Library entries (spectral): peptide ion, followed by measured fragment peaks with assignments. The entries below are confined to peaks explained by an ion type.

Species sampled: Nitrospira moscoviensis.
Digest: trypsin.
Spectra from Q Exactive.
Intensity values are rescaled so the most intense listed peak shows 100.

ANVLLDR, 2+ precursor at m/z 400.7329
m/z=72.081, h=46, assignment=imm(V)
m/z=86.096, h=100, assignment=imm(L/I)
m/z=87.055, h=11, assignment=imm(N)
m/z=88.039, h=21, assignment=imm(D)
m/z=112.086, h=9, assignment=imm(R-NH3)
m/z=158.092, h=21, assignment=a2
m/z=169.060, h=26, assignment=b2-NH3
m/z=175.118, h=84, assignment=y1
m/z=185.163, h=10, assignment=internal VL-CO
m/z=186.086, h=83, assignment=b2
m/z=201.123, h=13, assignment=internal LD-CO
m/z=213.161, h=7, assignment=internal VL
m/z=229.116, h=6, assignment=internal LD
m/z=268.127, h=6, assignment=b3-NH3
m/z=273.118, h=8, assignment=y2-NH3
m/z=285.154, h=12, assignment=b3
m/z=290.145, h=8, assignment=y2
m/z=386.204, h=6, assignment=y3-NH3
m/z=403.227, h=49, assignment=y3
m/z=516.309, h=45, assignment=y4
m/z=615.379, h=21, assignment=y5
Conf.: near certain

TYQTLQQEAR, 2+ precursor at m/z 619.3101
m/z=86.097, h=12, assignment=imm(L/I)
m/z=101.071, h=49, assignment=imm(Q)
m/z=102.055, h=3, assignment=imm(E)
m/z=112.087, h=3, assignment=imm(R-NH3)
m/z=136.075, h=21, assignment=imm(Y)
m/z=158.091, h=3, assignment=y1-NH3
m/z=175.118, h=20, assignment=y1
m/z=187.143, h=3, assignment=internal TL-CO
m/z=197.127, h=2, assignment=internal TL-H2O
m/z=201.085, h=2, assignment=internal EA
m/z=212.101, h=9, assignment=internal QT-H2O
m/z=215.138, h=2, assignment=internal TL
m/z=229.128, h=1, assignment=y2-NH3
m/z=230.112, h=9, assignment=internal QT
m/z=237.122, h=100, assignment=a2
m/z=242.149, h=2, assignment=internal LQ
m/z=246.154, h=19, assignment=y2
m/z=258.107, h=3, assignment=internal QE
m/z=265.117, h=10, assignment=b2
m/z=292.127, h=4, assignment=internal YQ
m/z=325.185, h=3, assignment=internal QTL-H2O
m/z=343.195, h=4, assignment=internal QTL
m/z=375.198, h=5, assignment=y3
m/z=393.174, h=5, assignment=b3
m/z=476.208, h=5, assignment=b4-H2O
m/z=478.248, h=11, assignment=y8-H2O²⁺
m/z=486.229, h=3, assignment=y4-NH3
m/z=503.254, h=12, assignment=y4
m/z=613.302, h=3, assignment=y5-H2O
m/z=614.285, h=7, assignment=y5-NH3
m/z=631.312, h=20, assignment=y5
m/z=744.395, h=21, assignment=y6
m/z=845.442, h=35, assignment=y7
m/z=955.490, h=8, assignment=y8-H2O
m/z=956.476, h=12, assignment=y8-NH3
m/z=973.499, h=27, assignment=y8
Conf.: near certain

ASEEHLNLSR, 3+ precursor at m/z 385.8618
m/z=84.045, h=12, assignment=imm(E-H2O)
m/z=86.097, h=100, assignment=imm(L/I)
m/z=87.056, h=7, assignment=imm(N)
m/z=102.055, h=8, assignment=imm(E)
m/z=110.071, h=37, assignment=imm(H)
m/z=112.087, h=14, assignment=imm(R-NH3)
m/z=131.081, h=12, assignment=a2
m/z=157.108, h=5, assignment=y1-H2O
m/z=158.092, h=11, assignment=y1-NH3
m/z=159.076, h=5, assignment=b2
m/z=175.118, h=80, assignment=y1
m/z=262.148, h=5, assignment=y2
m/z=370.212, h=21, assignment=y6²⁺
m/z=375.232, h=6, assignment=y3
m/z=425.729, h=6, assignment=y7-H2O²⁺
m/z=472.251, h=4, assignment=y4-NH3
m/z=483.180, h=5, assignment=internal SEEH
m/z=489.277, h=25, assignment=y4
m/z=602.359, h=27, assignment=y5
m/z=739.415, h=8, assignment=y6
Conf.: near certain